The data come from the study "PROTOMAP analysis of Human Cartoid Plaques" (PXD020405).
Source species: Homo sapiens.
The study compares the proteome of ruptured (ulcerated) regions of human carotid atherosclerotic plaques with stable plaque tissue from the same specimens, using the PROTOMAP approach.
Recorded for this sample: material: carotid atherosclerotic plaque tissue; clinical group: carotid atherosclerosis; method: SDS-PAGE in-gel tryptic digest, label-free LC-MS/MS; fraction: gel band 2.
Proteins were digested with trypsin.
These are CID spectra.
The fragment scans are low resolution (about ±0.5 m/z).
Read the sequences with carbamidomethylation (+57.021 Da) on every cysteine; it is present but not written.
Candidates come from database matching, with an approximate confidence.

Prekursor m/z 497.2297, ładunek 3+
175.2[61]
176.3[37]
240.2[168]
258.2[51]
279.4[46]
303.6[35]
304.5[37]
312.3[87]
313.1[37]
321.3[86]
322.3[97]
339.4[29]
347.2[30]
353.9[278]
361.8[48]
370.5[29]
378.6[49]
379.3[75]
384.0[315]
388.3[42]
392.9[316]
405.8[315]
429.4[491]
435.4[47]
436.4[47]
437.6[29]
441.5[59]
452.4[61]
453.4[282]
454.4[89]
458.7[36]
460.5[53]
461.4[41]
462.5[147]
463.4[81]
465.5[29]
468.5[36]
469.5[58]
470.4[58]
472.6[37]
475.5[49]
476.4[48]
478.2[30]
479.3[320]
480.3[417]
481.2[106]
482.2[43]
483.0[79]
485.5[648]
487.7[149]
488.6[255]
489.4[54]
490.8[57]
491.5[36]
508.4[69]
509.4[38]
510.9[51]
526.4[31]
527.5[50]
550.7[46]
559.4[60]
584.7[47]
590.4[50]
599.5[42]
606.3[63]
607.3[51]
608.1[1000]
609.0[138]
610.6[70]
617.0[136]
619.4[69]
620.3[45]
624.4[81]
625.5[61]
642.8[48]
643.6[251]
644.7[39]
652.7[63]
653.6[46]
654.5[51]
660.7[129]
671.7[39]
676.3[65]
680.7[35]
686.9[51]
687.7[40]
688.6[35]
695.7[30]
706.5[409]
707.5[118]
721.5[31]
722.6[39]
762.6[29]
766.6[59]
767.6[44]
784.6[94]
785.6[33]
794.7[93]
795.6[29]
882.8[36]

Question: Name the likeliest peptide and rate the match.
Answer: VSAPDGPCPTGFER
Probability: 0.99

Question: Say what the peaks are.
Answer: y1 at 175.2; y4 at 508.4; y6 at 706.5; y6++ at 353.9; y11++ at 617.0; b3 at 258.2; b5 at 470.4; b6 at 527.5; b7 at 624.4; b8 at 784.6; b8++ at 392.9; y12-H2O++ at 643.6; b3-H2O at 240.2; b8-H2O++ at 384.0; y6 13C at 707.5; b8 13C at 785.6

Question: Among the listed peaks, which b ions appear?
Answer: b3, b5, b6, b7 and b8.